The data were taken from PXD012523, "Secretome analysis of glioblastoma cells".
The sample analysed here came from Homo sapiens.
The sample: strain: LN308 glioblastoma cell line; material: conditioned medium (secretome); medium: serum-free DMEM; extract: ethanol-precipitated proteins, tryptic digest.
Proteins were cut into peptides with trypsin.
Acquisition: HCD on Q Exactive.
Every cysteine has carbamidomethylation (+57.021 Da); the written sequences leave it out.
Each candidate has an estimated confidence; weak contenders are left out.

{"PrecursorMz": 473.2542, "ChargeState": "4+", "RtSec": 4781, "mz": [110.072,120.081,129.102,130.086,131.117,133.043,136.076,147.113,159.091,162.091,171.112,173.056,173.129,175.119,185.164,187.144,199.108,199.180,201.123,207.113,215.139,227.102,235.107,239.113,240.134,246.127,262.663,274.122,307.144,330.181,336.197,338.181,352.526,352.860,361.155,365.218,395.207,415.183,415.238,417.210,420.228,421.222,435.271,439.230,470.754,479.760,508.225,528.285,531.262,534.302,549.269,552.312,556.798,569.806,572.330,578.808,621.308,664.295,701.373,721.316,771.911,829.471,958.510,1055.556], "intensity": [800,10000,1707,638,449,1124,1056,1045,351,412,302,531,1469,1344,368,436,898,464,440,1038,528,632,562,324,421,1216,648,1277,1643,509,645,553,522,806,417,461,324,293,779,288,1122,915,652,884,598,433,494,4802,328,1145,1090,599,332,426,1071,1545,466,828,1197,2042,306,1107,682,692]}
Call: FSLCILTPEKEHFIR
Confidence: 0.99
Competing matches: -
Calculated mass: 1888.9869 Da; Precursor error: +0.4 ppm; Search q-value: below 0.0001; Organism: Homo sapiens; Order not shown by the fragments: F1-S2, F13-I14
Annotated peaks:
  110.072 Imm-H
  120.081 Imm-F
  133.043 Imm-C(cam)
  171.112 int TP-28
  175.119 y(1)
  187.144 int LT-28
  199.108 int TP
  207.113 a(2)
  215.139 int LT
  227.102 int PE
  235.107 b(2)
  246.127 int LC-28
  274.122 int LC
  330.181 b(3)-18
  352.526 y(8)^3+
  361.155 int SLC
  415.238 y(6)^2+
  435.271 y(3)
  470.754 y(7)-18^2+
  479.760 y(7)^2+
  508.225 b(4)
  528.285 y(8)^2+
  569.806 y(9)-18^2+
  572.330 y(4)
  578.808 y(9)^2+
  621.308 b(5)
  701.373 y(5)
  771.911 y(12)^2+
  829.471 y(6)
  958.510 y(7)
  1055.556 y(8)
Apparently also in the isolation window: SLHTLFGDELCK (3+), giving y(1) 147.113, b(2) 201.123, y(2) 307.144, b(3) 338.181, y(3) 420.228, b(4) 439.230, y(4) 549.269, b(5) 552.312, y(5) 664.295, y(6) 721.316